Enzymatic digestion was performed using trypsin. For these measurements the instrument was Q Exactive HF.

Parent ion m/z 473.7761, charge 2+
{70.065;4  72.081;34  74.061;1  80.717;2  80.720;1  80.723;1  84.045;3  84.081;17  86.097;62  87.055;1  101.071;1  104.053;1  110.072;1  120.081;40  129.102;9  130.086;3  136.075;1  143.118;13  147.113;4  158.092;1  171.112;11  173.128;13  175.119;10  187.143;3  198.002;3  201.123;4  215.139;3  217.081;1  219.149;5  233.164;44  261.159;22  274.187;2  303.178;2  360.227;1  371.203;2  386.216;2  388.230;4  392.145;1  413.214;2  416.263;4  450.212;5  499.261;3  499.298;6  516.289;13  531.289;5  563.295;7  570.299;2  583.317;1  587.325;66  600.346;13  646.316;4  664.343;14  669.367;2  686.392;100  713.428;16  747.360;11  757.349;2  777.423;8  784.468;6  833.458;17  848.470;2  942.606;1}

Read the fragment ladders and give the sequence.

Neutral mass 945.538 Da (precursor m/z 473.7761, 2+).

The y-ion series, read from the C-terminus, with a start of 19.018 (water plus a proton):
y1 175.119: +156.101 = R
y2 274.187: +99.068 = V
y3 388.230: +114.043 = N
y4 516.289: +128.059 = Q
y5 587.325: +71.036 = A
y6 686.392: +99.067 = V
y7 833.458: +147.066 = F
Gap between the last y ion and the whole peptide (MH+): 113.09 = L/I

b ladder from the N-terminus, baseline proton = 1.007:
b2 261.159: +260.152 = a gap that fits F + L/I (order open)
b3 360.227: +99.068 = V

This spectrum was matched to LFVAQNVR, which has a computed mass of 945.540 Da. Caveat: nothing in these steps tells L from I.

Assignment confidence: very high
Marked peaks: y6 (686.392), y5 (587.325), Imm-L/I (86.097), a2 (233.164), Imm-F (120.081), Imm-V (72.081), b2 (261.159), y7 (833.458), y4 (516.289), int(VA-CO) (143.118), int(VA) (171.112), y1 (175.119), y3 (388.230), Imm-Q-NH3 (84.045), y4-NH3 (499.261), int(VAQN) (413.214), y6-NH3 (669.367), y5-NH3 (570.299), y3-NH3 (371.203), y2 (274.187), Imm-Q (101.071), y1-NH3 (158.092), b3 (360.227), Imm-N (87.055)
Probable second peptide in the scan: SLTDDLQR, 2+, precursor 474.24. Ions: b2 (201.123), y2 (303.178), y3 (416.263), y4 (531.289), y5 (646.316), y6 (747.360)